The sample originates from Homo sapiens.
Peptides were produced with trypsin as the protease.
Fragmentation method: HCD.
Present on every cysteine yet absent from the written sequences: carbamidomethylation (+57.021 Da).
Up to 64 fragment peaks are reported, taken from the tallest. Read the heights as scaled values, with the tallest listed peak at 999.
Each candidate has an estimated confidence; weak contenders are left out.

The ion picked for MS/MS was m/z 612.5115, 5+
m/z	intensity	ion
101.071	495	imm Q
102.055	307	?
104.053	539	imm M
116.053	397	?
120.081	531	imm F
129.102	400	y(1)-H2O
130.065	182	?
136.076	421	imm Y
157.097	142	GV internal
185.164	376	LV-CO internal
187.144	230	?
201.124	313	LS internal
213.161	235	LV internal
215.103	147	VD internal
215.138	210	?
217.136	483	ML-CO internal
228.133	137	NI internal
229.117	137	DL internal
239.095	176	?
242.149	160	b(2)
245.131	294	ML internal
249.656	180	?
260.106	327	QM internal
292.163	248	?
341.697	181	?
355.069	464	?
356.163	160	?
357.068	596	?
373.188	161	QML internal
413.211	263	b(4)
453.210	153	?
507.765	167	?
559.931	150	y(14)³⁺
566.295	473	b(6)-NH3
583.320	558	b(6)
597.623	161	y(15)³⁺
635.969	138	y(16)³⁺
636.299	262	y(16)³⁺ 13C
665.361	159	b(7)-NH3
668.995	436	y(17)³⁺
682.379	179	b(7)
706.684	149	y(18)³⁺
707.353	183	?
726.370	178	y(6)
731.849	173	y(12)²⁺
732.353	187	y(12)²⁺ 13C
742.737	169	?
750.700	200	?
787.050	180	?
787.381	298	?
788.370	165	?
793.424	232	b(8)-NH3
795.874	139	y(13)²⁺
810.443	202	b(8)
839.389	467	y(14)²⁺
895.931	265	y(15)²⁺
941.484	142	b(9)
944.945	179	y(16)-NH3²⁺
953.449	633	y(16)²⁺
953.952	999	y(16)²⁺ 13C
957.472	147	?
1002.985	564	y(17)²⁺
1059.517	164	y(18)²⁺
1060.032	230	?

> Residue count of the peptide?
Its length is 27 residues.

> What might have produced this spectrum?
IQGNIGVQMLVDLSQCYLGKDHGFHTK
Reliability: 99%
Other candidates: none

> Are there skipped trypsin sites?
1 skipped, after K20.

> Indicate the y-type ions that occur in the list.
y6, y12, y13, y14, y15, y16, y17 and y18.

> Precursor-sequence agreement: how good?
The deviation from the calculated m/z of 612.5106 is +1.5 ppm.

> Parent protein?
Sacsin (SACS, Q9NZJ4), residues 3934 to 3960.